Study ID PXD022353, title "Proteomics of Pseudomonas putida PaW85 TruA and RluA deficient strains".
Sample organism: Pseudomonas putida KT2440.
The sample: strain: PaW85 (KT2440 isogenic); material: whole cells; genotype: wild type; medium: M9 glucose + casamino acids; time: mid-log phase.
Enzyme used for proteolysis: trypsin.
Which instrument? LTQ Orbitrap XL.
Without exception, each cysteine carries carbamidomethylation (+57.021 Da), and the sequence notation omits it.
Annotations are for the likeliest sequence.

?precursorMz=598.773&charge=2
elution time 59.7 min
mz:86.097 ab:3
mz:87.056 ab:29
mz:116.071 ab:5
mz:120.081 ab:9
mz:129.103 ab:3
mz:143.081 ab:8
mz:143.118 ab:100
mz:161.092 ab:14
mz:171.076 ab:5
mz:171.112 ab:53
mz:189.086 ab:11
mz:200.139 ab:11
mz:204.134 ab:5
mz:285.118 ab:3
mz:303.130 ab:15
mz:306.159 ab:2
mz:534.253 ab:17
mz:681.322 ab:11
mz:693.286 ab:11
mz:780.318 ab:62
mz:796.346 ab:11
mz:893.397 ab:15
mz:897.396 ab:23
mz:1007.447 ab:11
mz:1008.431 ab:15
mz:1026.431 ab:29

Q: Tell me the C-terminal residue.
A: Lysine, K.

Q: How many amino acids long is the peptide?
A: Residues: 11.

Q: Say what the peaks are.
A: 204.13 is y2, 534.25 is y5, 681.32 is y6, 796.35 is y7, 897.40 is y8, 1026.43 is y9, 171.11 is b2, 129.10 is y1-H2O, 1008.43 is y9-H2O, 143.12 is a2, 120.08 is imm. F

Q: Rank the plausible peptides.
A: {"AVETDFSQDGK": "very high"}

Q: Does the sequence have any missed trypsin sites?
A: Count: 0.